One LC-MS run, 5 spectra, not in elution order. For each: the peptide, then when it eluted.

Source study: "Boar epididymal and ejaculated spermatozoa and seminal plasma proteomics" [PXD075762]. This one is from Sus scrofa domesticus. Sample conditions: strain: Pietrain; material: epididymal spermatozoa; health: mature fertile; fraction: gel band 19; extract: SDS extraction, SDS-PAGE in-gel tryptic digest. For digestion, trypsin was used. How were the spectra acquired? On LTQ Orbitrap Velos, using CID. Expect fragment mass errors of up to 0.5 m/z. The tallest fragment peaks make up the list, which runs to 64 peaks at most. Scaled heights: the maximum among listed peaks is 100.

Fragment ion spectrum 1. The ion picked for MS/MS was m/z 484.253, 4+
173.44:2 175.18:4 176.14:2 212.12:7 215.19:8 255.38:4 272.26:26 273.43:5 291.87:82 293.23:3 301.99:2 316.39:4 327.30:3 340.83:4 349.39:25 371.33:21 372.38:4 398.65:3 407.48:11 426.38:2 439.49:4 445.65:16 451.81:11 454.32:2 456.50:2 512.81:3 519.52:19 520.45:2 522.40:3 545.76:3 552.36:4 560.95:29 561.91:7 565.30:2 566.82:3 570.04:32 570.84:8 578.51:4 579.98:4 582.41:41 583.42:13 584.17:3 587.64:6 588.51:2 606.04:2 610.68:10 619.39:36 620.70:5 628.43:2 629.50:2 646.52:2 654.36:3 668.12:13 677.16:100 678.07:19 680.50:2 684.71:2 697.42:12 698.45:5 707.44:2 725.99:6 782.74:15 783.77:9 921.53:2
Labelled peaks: {"y1": 175.18, "y2": 272.26, "y5 2+": 291.87, "y6 2+": 349.39, "y3": 371.33, "y3 isotope": 372.38, "b11 3+": 451.81, "b8 2+": 519.52, "b9-H2O 2+": 560.95, "b9 2+": 570.04, "y5": 582.41, "y5 isotope": 583.42, "b10-H2O 2+": 610.68, "b10 2+": 619.39, "b11-H2O 2+": 668.12, "b11 2+": 677.16, "y6": 697.42, "y6 isotope": 698.45, "b13 2+": 782.74}
Rank 1: KRNPEPWETVDPNVPR
Reliability: confident, 99%
Retention time: 39.7 min

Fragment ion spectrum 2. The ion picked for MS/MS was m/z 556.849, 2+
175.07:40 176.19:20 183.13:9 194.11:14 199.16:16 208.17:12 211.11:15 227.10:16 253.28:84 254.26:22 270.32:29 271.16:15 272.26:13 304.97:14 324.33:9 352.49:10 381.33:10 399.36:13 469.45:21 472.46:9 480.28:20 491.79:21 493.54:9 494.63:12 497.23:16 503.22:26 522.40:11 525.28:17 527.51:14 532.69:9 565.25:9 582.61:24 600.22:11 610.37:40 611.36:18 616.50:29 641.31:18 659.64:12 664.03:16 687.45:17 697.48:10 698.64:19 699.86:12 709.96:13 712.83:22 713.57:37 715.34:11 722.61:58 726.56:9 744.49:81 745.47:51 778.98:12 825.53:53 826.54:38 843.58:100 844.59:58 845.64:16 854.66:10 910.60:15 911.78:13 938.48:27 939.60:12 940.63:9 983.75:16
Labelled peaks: {"y1": 175.07, "b2-NH3": 253.28, "b2": 270.32, "b5-NH3": 480.28, "b5": 497.23, "y4": 503.22, "b6": 610.37, "b6 isotope": 611.36, "y5": 616.50, "y6": 687.45, "b7": 697.48, "y7": 744.49, "b8": 825.53, "y8": 843.58, "y8 isotope": 844.59, "b9": 938.48, "b9 isotope": 939.60}
Rank 1: LRVGALSQLR
Reliability: confident, 99%
Retention time: 36.5 min

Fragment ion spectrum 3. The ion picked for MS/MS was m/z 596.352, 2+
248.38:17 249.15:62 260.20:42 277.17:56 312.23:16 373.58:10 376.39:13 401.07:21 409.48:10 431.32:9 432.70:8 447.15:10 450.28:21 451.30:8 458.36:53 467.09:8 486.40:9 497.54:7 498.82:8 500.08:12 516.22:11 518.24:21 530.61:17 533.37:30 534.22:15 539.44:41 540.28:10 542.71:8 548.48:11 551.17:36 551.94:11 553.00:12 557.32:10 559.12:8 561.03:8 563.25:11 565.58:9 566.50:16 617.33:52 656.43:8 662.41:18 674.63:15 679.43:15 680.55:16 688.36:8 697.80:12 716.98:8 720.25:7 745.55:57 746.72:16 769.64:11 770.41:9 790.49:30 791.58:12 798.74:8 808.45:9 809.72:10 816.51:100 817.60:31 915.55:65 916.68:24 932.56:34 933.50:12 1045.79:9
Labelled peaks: {"a2": 249.15, "y2": 260.20, "b2": 277.17, "b4": 447.15, "y8 2+": 458.36, "y4": 518.24, "b5-H2O": 557.32, "y5": 617.33, "b6-H2O": 656.43, "y6": 745.55, "y6 isotope": 746.72, "y7": 816.51, "y7 isotope": 817.60, "y8": 915.55, "y8 isotope": 916.68, "b8": 932.56, "b8 isotope": 933.50}
Rank 1: LYVAKVEELK
Reliability: confident, 99%
Retention time: 35.0 min

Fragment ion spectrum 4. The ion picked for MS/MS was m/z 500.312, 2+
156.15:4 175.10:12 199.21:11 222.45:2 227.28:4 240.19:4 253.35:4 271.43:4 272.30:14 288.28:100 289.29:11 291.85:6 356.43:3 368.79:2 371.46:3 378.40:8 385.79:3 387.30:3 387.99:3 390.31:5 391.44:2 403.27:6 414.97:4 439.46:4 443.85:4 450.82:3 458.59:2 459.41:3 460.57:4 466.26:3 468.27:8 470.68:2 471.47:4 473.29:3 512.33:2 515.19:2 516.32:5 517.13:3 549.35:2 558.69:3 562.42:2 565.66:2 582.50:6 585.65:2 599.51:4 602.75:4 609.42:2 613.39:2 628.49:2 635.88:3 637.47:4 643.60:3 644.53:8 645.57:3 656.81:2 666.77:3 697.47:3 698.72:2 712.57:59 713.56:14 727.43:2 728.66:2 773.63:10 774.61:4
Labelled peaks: {"y1": 175.10, "a2": 199.21, "b2": 227.28, "y2": 288.28, "b3": 356.43, "y3": 403.27, "y4": 516.32, "y5": 644.53, "y5 isotope": 645.57, "b6": 712.57, "b6 isotope": 713.56, "y6": 773.63, "y6 isotope": 774.61}
Rank 1: LLEKLDIR
Reliability: confident, 99%
Retention time: 39.8 min

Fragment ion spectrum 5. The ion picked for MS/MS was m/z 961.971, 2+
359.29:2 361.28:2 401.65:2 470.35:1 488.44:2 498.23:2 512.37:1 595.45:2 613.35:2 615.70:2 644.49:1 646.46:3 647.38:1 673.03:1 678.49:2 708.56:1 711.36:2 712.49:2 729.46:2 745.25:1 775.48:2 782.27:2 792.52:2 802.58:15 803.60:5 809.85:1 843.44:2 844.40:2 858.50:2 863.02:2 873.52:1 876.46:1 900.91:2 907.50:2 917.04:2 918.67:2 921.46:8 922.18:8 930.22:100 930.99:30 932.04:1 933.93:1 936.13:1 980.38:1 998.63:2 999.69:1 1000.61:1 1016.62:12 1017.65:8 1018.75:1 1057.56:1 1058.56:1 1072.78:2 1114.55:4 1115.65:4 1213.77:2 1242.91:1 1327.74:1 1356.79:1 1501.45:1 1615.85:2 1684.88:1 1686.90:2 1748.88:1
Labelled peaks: {"y3": 359.29, "b7": 792.52, "y7": 802.58, "y7 isotope": 803.60, "y9": 1016.62, "y9 isotope": 1017.65, "y10-NH3": 1114.55}
Rank 1: NVM(+15.99)FANVDVDSARELAR
Reliability: confident, 99%
Retention time: 52.4 min